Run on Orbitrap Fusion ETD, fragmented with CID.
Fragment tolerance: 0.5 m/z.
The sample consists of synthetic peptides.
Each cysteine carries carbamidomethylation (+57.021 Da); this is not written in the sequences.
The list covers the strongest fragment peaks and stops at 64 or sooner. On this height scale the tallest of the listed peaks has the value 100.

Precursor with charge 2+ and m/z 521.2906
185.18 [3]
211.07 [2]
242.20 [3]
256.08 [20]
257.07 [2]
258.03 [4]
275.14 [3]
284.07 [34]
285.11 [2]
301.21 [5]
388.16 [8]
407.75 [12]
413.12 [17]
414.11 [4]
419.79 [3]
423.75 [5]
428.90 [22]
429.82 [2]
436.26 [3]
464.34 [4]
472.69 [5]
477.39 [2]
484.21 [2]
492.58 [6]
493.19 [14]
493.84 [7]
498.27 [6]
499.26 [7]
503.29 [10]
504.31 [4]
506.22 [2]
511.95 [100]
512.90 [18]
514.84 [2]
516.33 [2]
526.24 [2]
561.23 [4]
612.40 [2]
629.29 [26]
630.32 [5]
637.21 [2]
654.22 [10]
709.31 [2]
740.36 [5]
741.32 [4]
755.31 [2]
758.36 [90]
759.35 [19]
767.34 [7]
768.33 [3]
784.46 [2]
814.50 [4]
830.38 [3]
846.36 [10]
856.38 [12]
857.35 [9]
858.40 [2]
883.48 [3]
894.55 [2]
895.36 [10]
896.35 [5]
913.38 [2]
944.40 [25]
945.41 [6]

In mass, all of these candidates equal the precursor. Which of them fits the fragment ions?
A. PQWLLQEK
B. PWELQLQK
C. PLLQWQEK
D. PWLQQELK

B

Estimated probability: 0.99
Fragment annotation: 275.14 y_2; 388.16 y_3; 629.29 y_5; 758.36 y_6; 944.40 y_7; 472.69 y_7++; 284.07 b_2; 413.12 b_3; 526.24 b_4; 654.22 b_5; 767.34 b_6; 895.36 b_7; 258.03 y_2-NH3; 499.26 y_4-NH3; 740.36 y_6-H2O; 637.21 b_5-NH3; 256.08 a_2; 511.95 precursor-H2O++; 414.11 b_3 13C; 630.32 y_5 13C; 759.35 y_6 13C; 768.33 b_6 13C; 896.35 b_7 13C; 945.41 y_7 13C